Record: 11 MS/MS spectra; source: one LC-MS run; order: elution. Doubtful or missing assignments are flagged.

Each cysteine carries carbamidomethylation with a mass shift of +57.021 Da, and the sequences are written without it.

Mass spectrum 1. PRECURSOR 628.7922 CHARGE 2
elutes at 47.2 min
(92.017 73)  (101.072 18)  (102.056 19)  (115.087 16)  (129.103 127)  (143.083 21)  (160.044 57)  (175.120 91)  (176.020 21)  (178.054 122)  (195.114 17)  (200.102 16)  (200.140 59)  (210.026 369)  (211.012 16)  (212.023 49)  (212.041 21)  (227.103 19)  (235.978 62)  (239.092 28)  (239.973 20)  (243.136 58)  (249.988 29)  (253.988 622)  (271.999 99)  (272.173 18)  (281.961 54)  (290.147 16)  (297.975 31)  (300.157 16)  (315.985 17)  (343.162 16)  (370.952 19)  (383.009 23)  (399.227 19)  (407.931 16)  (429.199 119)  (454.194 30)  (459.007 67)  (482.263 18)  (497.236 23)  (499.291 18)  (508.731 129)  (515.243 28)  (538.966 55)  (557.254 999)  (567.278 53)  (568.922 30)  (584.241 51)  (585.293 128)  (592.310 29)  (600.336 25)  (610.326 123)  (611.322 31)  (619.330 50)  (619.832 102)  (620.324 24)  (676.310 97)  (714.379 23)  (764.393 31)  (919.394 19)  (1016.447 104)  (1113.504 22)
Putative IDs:
- AAPPENPMSADR as its M+1 isotope (confidence 99%)
Peak annotations:
| m/z | ion |
|---|---|
| 102.06 | E immonium |
| 115.09 | a2 |
| 143.08 | b2 |
| 175.12 | y1 |
| 290.15 | y2 |
| 508.73 | y9²⁺ |
| 557.25 | y10²⁺ |
| 676.31 | y6 |
| 919.39 | y8 |
| 1016.45 | y9 |
| 1113.50 | y10 |

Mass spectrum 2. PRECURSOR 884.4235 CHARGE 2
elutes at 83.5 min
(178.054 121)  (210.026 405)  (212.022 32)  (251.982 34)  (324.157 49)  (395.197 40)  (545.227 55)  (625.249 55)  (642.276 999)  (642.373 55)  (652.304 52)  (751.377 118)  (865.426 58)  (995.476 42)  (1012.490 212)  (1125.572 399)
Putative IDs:
- VSAQHEVNFLPPEAND as its M+1 isotope (confidence 90%)
Peak annotations:
| m/z | ion |
|---|---|
| 324.16 | int(PPE) |
| 395.20 | int(PPEA) |
| 545.23 | y5 |
| 625.25 | y6-NH3 |
| 642.28 | y6 |
| 652.30 | b6 |
| 751.38 | b7 |
| 865.43 | b8 |
| 995.48 | b9-NH3 |
| 1012.49 | b9 |
| 1125.57 | b10 |

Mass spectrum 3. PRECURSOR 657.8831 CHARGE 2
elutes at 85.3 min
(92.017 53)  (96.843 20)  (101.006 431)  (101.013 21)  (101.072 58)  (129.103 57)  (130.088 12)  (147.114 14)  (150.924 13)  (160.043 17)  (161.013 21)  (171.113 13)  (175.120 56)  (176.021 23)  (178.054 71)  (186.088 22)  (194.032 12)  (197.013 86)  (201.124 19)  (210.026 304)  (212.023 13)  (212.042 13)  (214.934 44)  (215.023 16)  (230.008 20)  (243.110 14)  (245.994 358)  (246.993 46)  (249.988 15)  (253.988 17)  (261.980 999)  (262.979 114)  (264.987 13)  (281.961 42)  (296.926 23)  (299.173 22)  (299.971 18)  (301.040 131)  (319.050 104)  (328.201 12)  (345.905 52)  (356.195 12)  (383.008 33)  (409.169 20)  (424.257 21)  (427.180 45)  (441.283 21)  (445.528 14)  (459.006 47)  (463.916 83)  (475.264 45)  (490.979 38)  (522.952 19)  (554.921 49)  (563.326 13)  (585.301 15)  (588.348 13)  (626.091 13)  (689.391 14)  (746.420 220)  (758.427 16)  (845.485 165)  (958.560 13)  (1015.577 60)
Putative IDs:
- LGQGLVGTIAASAR as its M+1 isotope (confidence 90%)
Peak annotations:
| m/z | ion |
|---|---|
| 101.07 | Q immonium |
| 171.11 | b2 |
| 175.12 | y1 |
| 299.17 | b3 |
| 328.20 | a4 |
| 356.20 | b4 |
| 475.26 | y5 |
| 563.33 | y12-H2O²⁺ |
| 588.35 | y6 |
| 689.39 | y7 |
| 746.42 | y8 |
| 845.49 | y9 |
| 958.56 | y10 |
| 1015.58 | y11 |

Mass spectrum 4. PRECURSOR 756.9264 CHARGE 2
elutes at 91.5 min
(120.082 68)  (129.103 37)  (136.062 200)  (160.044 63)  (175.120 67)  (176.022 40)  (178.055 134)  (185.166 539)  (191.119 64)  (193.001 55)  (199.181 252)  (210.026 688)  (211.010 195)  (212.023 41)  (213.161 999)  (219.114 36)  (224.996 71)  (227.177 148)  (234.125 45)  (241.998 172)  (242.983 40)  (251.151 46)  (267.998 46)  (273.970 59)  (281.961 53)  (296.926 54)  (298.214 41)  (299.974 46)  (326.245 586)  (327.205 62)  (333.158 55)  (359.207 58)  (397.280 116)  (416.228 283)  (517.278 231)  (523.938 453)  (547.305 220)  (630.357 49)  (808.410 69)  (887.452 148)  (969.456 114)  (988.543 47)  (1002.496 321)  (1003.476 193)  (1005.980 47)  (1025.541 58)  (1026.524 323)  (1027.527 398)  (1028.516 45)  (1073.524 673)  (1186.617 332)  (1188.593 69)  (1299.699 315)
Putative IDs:
- IVLLADEQLTGPSR as its M+1 isotope (confidence 99%)
Peak annotations:
| m/z | ion |
|---|---|
| 175.12 | y1 |
| 185.17 | a2 |
| 199.18 | int(LL-CO) |
| 213.16 | b2 |
| 227.18 | int(LL) |
| 298.21 | int(LLA) |
| 326.25 | b3 |
| 359.21 | y3 |
| 397.28 | int(VLLA) |
| 416.23 | y4 |
| 517.28 | y5 |
| 630.36 | y6 |
| 887.45 | y8 |
| 1002.50 | y9 |
| 1073.52 | y10 |
| 1186.62 | y11 |
| 1299.70 | y12 |

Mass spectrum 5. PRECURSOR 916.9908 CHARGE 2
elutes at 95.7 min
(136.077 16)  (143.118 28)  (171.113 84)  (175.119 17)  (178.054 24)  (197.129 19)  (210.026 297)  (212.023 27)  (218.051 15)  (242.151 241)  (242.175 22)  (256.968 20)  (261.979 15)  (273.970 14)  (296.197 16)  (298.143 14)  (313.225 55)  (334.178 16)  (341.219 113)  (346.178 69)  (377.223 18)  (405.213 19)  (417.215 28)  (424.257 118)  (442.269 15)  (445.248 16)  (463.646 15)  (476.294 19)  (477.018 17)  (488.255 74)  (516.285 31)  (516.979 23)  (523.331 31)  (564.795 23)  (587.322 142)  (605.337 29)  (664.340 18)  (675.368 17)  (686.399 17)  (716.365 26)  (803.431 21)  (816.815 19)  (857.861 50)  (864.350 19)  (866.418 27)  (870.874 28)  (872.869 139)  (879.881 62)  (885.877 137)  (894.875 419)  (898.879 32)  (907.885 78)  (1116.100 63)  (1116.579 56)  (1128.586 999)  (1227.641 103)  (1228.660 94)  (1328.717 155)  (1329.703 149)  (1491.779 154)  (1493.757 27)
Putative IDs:
- VAAVYTVPVEQQWVSR as its M+1 isotope (confidence 99%)
Peak annotations:
| m/z | ion |
|---|---|
| 136.08 | Y immonium |
| 143.12 | a2 |
| 171.11 | b2 |
| 175.12 | y1 |
| 197.13 | int(VP) |
| 242.15 | b3 |
| 296.20 | int(VPV) |
| 313.23 | a4 |
| 334.18 | int(AVY) |
| 341.22 | b4 |
| 405.21 | int(AAVY) |
| 564.80 | y9²⁺ |
| 587.32 | b6-H2O |
| 605.34 | b6 |
| 675.37 | y5 |
| 686.40 | b7-H2O |
| 803.43 | y6 |
| 1128.59 | y9 |
| 1227.64 | y10 |
| 1328.72 | y11 |
| 1491.78 | y12 |

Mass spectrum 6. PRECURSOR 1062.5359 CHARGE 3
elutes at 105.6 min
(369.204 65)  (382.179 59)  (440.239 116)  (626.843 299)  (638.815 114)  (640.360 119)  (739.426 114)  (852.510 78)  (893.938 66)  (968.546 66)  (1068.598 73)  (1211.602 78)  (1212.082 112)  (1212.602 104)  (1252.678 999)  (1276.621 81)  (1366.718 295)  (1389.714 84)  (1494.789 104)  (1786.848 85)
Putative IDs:
- LTDDQGKQYNLLTAEGANPSTDIVTVAGHR as its M+1 isotope (confidence 90%)
Peak annotations:
| m/z | ion |
|---|---|
| 369.20 | y3 |
| 440.24 | y4 |
| 626.84 | y12²⁺ |
| 638.82 | b11²⁺ |
| 640.36 | y6 |
| 739.43 | y7 |
| 852.51 | y8 |
| 1068.60 | y10 |
| 1252.68 | y12 |
| 1276.62 | b11 |
| 1366.72 | y13 |
| 1389.71 | b12 |
| 1494.79 | y15 |

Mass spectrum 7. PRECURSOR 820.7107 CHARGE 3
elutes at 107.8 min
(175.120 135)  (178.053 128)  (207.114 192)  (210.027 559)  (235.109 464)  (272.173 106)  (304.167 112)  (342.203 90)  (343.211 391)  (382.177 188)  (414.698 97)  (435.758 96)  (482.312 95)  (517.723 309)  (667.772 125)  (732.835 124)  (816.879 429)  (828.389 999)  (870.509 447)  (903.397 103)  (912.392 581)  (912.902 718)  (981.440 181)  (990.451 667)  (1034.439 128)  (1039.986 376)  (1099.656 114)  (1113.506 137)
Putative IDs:
- YAFVGVPFDEGNIGKPGSEDAPR plus a calcium ion in place of two protons (+37.947 Da), site not determined (confidence 40%)
- another sequence or form (confidence 60%)
Peak annotations:
| m/z | ion |
|---|---|
| 175.12 | y1 |
| 207.11 | a2 |
| 235.11 | b2 |
| 272.17 | y2 |
| 304.17 | int(FVG) |
| 343.21 | y3 |
| 382.18 | b3 |
| 414.70 | y8²⁺ |
| 816.88 | b15²⁺ |
| 828.39 | y8 |
| 903.40 | y17-H2O²⁺ |
| 912.39 | y17²⁺ |
| 912.90 | y17²⁺ isotope |
| 981.44 | y19-H2O²⁺ |
| 990.45 | y19²⁺ |
| 1034.44 | b9 |
| 1039.99 | y20²⁺ |
| 1113.51 | y21²⁺ |

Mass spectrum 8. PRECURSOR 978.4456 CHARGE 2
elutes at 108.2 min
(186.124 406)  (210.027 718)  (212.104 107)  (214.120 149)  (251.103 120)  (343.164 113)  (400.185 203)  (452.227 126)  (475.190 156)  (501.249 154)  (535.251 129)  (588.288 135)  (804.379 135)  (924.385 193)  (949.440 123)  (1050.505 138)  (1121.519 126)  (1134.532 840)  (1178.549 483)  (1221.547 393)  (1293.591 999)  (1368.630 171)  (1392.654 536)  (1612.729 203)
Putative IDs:
- NVEGYVN(deam)GATSDFVYYR as its M+1 isotope (confidence 90%)
Peak annotations:
| m/z | ion |
|---|---|
| 186.12 | a2 |
| 214.12 | b2 |
| 343.16 | b3 |
| 400.19 | b4 |
| 501.25 | y3 |
| 949.44 | y7 |
| 1050.51 | y8 |
| 1121.52 | y9 |
| 1178.55 | y10 |
| 1293.59 | y11 |
| 1392.65 | y12 |
| 1612.73 | y14 |

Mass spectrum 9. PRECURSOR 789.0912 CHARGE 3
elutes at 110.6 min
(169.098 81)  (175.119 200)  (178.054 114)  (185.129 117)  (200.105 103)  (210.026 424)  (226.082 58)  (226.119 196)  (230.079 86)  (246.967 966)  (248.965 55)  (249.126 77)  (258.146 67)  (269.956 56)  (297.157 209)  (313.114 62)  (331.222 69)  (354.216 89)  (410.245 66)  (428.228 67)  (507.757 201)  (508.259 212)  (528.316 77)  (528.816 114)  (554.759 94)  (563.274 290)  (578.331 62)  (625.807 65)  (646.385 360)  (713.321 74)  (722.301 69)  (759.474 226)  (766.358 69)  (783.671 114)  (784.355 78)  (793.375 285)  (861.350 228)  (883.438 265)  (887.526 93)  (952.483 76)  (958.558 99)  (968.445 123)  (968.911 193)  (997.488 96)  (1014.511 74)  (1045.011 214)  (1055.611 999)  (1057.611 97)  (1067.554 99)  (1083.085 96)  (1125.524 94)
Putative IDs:
- LAPQKDWEVNQPAQLASVLEK as its M+1 isotope (confidence 90%)
Peak annotations:
| m/z | ion |
|---|---|
| 185.13 | b2 |
| 258.15 | y2-H2O |
| 297.16 | int(APQ) |
| 354.22 | int(PQK) |
| 410.25 | b4 |
| 528.32 | y10²⁺ |
| 528.82 | y10²⁺ isotope |
| 646.39 | y6 |
| 759.47 | y7 |
| 887.53 | y8 |
| 958.56 | y9 |
| 1055.61 | y10 |
| 1067.55 | b9 |

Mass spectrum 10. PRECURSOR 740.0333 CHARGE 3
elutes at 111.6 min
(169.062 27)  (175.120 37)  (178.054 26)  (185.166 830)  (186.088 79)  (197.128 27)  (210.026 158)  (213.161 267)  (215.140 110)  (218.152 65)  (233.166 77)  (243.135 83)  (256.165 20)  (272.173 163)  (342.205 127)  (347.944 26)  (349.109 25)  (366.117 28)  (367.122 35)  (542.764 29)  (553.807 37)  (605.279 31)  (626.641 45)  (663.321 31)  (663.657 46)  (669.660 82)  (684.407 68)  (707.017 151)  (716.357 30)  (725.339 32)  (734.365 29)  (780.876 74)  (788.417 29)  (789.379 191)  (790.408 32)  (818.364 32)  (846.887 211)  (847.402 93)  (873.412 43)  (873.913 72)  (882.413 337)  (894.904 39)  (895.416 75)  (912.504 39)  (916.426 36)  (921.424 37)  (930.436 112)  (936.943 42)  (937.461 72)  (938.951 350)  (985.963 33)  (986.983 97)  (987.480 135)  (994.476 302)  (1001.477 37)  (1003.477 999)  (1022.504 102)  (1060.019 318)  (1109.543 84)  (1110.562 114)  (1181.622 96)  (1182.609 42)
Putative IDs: unidentified

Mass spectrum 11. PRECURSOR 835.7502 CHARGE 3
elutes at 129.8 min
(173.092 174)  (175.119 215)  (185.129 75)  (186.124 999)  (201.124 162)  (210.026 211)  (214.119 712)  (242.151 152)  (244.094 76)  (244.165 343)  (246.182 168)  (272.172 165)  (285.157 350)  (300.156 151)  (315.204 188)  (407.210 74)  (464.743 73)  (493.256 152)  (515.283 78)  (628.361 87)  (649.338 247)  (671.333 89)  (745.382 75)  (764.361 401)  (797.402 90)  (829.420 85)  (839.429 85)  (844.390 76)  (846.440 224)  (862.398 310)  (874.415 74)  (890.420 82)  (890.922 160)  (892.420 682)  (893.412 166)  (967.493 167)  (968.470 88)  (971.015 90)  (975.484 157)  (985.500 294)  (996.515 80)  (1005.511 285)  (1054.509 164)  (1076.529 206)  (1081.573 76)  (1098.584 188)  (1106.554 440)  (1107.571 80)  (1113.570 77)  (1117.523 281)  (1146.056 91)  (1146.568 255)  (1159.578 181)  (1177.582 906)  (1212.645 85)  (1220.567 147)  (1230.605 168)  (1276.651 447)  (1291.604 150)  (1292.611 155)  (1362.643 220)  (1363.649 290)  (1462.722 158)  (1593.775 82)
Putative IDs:
- NVALDLVDAMVAAADDKVSDEDVK as its M+2 isotope (confidence 90%)
Peak annotations:
| m/z | ion |
|---|---|
| 186.12 | a2 |
| 214.12 | b2 |
| 242.15 | int(VAA) |
| 246.18 | y2 |
| 285.16 | b3 |
| 300.16 | int(ALD) |
| 315.20 | int(KVS) |
| 1220.57 | y11 |
| 1291.60 | y12 |
| 1292.61 | y12 isotope |
| 1362.64 | y13 |
| 1363.65 | y13 isotope |

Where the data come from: The enzyme used for digestion was trypsin. Mass spectrometer used: Q Exactive.